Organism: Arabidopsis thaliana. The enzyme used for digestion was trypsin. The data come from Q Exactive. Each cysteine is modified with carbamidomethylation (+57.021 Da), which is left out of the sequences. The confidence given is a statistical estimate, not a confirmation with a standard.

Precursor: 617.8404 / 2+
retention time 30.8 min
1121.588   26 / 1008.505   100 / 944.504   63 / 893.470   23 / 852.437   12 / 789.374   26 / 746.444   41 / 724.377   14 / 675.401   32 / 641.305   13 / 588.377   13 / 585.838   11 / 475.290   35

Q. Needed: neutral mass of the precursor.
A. With 1.00728 as the proton mass, (m/z − 1.00728) × 2 = 1233.666 Da.

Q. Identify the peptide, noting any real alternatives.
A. ILDM(ox)ASITLNK
Confidence in the match: secure

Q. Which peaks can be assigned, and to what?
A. 475.290 y4; 588.377 y5; 675.401 y6; 746.444 y7; 893.470 y8; 1008.505 y9; 1121.588 y10; 944.504 y9-CH4SO; 585.838 prec-CH4SO++